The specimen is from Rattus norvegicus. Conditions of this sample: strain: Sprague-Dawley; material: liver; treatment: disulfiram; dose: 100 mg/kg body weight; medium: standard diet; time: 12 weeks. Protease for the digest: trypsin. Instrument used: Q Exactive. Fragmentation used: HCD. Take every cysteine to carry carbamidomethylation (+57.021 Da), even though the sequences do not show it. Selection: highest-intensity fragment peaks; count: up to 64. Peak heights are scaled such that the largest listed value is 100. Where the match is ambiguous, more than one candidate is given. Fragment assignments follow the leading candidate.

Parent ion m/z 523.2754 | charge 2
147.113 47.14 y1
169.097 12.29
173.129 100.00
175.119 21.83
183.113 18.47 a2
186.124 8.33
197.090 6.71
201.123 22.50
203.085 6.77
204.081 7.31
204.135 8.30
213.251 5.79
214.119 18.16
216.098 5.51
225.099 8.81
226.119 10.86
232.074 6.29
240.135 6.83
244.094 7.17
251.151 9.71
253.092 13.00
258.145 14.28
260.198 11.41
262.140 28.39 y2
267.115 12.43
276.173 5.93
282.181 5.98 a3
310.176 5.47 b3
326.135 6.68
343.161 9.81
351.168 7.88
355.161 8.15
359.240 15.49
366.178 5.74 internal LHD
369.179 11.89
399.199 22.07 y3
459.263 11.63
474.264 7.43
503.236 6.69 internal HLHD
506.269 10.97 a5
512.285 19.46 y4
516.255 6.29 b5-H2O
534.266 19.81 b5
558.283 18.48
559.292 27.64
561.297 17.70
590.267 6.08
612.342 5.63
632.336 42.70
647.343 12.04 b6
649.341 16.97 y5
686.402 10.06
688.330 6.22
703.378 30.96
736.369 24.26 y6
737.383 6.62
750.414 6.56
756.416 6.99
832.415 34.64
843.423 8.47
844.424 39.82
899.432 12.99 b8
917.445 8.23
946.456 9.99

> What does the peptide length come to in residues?
Its length is 9 residues.

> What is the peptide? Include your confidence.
{"(pyro)-QVVSHLHDK": 0.99}

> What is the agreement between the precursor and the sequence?
A theoretical m/z of 523.2749 puts the error at +1.0 ppm.

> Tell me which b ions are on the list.
b3, b5, b6 and b8.

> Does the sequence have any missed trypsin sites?
The peptide contains none.

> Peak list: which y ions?
y1, y2, y3, y4, y5 and y6.